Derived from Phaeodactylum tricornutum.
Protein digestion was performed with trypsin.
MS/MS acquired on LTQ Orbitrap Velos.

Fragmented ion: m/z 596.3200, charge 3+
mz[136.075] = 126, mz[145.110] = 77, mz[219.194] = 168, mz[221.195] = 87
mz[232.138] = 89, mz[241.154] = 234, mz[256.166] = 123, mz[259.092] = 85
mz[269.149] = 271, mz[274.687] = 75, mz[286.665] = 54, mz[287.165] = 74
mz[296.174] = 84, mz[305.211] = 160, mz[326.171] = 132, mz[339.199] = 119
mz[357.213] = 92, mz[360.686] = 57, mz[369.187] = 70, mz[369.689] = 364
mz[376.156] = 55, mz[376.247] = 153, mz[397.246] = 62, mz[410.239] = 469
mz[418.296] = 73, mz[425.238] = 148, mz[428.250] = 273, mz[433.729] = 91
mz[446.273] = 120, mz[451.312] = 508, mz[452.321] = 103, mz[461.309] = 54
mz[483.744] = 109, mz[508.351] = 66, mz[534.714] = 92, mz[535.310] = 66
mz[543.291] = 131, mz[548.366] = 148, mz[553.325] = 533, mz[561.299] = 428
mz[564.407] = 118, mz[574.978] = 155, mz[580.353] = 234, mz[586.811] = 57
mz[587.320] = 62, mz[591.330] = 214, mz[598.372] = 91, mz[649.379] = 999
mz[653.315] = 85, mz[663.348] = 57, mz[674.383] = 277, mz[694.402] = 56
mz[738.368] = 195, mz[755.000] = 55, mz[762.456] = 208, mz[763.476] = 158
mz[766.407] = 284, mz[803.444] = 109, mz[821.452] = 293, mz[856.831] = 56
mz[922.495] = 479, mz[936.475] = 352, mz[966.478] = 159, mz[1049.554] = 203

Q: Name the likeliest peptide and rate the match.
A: [+304.2054]-ASQM[+15.9949]LDFLDTIGR
Match probability: 0.90

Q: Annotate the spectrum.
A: 232.138: y2; 305.211: intact tag; 376.247: b1; 428.250: y4-H2O; 446.273: y4; 543.291: y5-H2O; 561.299: y5; 574.978: p-CH4SO³⁺; 591.330: b3; 674.383: y6; 738.368: b4; 803.444: y7-H2O; 821.452: y7; 936.475: y8; 966.478: b6; 1049.554: y9